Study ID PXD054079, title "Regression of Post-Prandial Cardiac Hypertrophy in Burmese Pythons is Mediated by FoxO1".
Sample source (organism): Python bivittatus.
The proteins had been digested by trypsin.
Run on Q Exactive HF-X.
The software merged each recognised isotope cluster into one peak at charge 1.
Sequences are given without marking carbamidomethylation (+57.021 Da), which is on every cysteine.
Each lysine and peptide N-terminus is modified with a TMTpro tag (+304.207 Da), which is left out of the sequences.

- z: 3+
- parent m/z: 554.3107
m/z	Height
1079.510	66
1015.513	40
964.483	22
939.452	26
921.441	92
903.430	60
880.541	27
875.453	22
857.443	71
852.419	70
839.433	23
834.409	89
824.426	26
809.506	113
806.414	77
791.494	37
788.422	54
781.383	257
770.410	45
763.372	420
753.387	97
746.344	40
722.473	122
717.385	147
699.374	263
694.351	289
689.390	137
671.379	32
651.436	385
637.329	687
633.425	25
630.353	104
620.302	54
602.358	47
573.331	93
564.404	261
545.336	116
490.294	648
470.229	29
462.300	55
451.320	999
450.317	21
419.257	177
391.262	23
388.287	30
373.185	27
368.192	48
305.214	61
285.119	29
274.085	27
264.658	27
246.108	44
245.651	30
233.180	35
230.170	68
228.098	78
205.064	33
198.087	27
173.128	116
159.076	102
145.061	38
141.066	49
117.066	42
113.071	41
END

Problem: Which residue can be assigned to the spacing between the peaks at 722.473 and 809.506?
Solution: Here the gap is 87.033, a match for serine (S) with its residue mass of 87.032.

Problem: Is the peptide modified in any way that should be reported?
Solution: Yes. To report: oxidation on M3.

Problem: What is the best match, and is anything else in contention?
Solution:
1. NAM[Oxidation]GSASASIK | confident, 99%

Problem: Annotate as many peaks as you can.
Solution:
y1: 451.320
y2: 564.404
y3: 651.436
y4: 722.473
y5: 809.506
y6: 880.541
b1: 419.257
b2: 490.294
b3: 637.329
b4: 694.351
b5: 781.383
b6: 852.419
b7: 939.452
y3-H2O: 633.425
y5-H2O: 791.494
b3-CH4SO: 573.331
b3-NH3: 620.302
b4-CH4SO: 630.353
b5-CH4SO: 717.385
b5-H2O: 763.372
b6-CH4SO: 788.422
b6-H2O: 834.409
b7-CH4SO: 875.453
b7-H2O: 921.441
b9-H2O: 1079.510
a1: 391.262
a2: 462.300
a5: 753.387
a6: 824.426
internal-GS-CO: 117.066
internal-SA-H2O: 141.066
internal-GS: 145.061
internal-SA: 159.076
internal-M[Oxidation]G: 205.064
internal-SAS-H2O: 228.098
internal-SAS: 246.108
cleaved tag: 305.214

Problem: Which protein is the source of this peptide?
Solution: Titin (TTN, A0A9F5I8Y1), residues 26241 to 26251.